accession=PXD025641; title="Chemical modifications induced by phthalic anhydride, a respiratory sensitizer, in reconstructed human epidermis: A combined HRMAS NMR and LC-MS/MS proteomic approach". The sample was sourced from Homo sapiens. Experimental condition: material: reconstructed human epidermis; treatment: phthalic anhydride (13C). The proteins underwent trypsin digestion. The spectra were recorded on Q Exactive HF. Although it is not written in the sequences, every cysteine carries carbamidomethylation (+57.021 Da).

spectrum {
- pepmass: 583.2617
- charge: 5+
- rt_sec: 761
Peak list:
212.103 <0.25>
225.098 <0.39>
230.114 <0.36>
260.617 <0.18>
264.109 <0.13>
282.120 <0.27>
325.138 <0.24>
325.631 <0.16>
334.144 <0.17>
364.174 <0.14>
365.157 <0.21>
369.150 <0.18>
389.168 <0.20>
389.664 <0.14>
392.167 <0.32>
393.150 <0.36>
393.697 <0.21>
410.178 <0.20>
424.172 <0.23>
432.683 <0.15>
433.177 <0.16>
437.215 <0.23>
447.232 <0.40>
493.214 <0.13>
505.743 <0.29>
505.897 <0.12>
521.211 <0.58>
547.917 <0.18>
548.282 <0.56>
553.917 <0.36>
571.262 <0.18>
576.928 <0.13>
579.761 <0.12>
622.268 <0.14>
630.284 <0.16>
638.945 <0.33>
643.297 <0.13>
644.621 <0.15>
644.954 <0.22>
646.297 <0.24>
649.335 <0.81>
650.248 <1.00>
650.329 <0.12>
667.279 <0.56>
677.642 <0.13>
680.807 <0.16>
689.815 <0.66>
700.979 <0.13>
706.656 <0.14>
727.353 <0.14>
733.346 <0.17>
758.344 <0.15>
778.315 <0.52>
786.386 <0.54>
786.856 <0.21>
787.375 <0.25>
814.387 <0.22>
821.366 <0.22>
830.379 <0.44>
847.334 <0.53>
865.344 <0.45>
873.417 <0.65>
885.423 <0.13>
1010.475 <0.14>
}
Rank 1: QGSHQEQSVDR(cit)SGHSGSHHSHTTSQGR
Estimated confidence: fairly high, 85%
Runners-up: other [very low, 15%]
Modifications: citrullination on R11
Calculated mass: 2911.2690 Da
Neutral mass: 2911.272 Da
Residues the ladder does not order: Q1-H4, Q5-E6, D10-R11, G16-H18, S24-R27
Interpreted peaks:
| m/z | ion |
|---|---|
| 225.098 | int SH |
| 260.617 | b5-H2O²⁺ |
| 264.109 | int GSH-H2O |
| 282.120 | int GSH |
| 325.138 | b6-H2O²⁺ |
| 325.631 | b6-NH3²⁺ |
| 334.144 | b6²⁺ |
| 369.150 | int SGHS |
| 389.168 | b7-H2O²⁺ |
| 389.664 | b7-NH3²⁺ |
| 392.167 | b4-H2O |
| 393.150 | b4-NH3 |
| 393.697 | y7²⁺ |
| 410.178 | b4 |
| 432.683 | b8-H2O²⁺ |
| 433.177 | b8-NH3²⁺ |
| 437.215 | y8²⁺ |
| 447.232 | y4 |
| 505.743 | y9²⁺ |
| 505.897 | y14³⁺ |
| 521.211 | b5-NH3 |
| 548.282 | y5 |
| 553.917 | y16³⁺ |
| 644.621 | y18³⁺ |
| 644.954 | y18³⁺ iso1 |
| 646.297 | y12²⁺ |
| 649.335 | y6 |
| 650.248 | b6-NH3 |
| 667.279 | b6 |
| 677.642 | y19³⁺ |
| 680.807 | y13-H2O²⁺ |
| 689.815 | y13²⁺ |
| 706.656 | y20³⁺ |
| 758.344 | y14²⁺ |
| 778.315 | b7-NH3 |
| 786.386 | y7 |
| 786.856 | y15²⁺ |
| 821.366 | y16-H2O²⁺ |
| 830.379 | y16²⁺ |
| 865.344 | b8-NH3 |
| 873.417 | y8 |
| 1010.475 | y9 |